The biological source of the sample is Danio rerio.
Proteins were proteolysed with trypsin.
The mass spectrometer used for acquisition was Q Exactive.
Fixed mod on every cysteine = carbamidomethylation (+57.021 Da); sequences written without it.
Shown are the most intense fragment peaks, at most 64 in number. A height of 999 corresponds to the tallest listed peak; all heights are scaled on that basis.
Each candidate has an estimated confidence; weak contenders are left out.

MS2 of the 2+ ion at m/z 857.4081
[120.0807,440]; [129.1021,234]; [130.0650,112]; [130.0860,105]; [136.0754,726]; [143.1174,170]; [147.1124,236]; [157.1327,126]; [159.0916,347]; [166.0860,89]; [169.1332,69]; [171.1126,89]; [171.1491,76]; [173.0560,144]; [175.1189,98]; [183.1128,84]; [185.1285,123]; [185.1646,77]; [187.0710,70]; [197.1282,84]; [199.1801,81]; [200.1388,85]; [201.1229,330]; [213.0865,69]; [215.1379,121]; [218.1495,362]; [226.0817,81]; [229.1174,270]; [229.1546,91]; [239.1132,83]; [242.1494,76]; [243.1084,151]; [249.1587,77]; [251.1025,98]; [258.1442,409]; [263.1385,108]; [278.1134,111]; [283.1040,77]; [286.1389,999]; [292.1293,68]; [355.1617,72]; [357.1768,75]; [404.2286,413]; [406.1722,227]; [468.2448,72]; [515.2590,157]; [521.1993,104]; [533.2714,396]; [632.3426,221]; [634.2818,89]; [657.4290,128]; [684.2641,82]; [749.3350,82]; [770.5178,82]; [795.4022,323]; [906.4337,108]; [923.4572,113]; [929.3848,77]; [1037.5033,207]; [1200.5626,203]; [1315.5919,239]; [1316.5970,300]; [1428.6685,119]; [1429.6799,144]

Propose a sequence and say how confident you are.
DGILDYNQYVEWAK (0.99)

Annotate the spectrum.
129.1021 = y1-H2O, 130.0860 = y1-NH3, 136.0754 = immonium Y, 143.1174 = internal GI-CO, 147.1124 = y1, 159.0916 = immonium W, 171.1126 = internal GI, 173.0560 = b2, 200.1388 = y2-H2O, 201.1229 = y2-NH3, 218.1495 = y2, 229.1174 = internal LD, 243.1084 = internal NQ, 258.1442 = a3, 263.1385 = internal YV, 278.1134 = internal YN, 286.1389 = b3, 292.1293 = internal QY, 404.2286 = y3, 406.1722 = internal YNQ, 515.2590 = y4-H2O, 521.1993 = internal DYNQ, 533.2714 = y4, 632.3426 = y5, 795.4022 = y6, 906.4337 = y7-NH3, 923.4572 = y7, 1037.5033 = y8, 1200.5626 = y9, 1315.5919 = y10, 1316.5970 = y10 13C, 1428.6685 = y11, 1429.6799 = y11 13C

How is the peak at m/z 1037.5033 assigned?
Assignment for m/z 1037.5033: y8, i.e. the last 8 residues (NQYVEWAK), charge 1+.

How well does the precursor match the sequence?
Theory gives m/z 857.4096; the error is then -1.7 ppm.

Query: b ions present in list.
b2 and b3.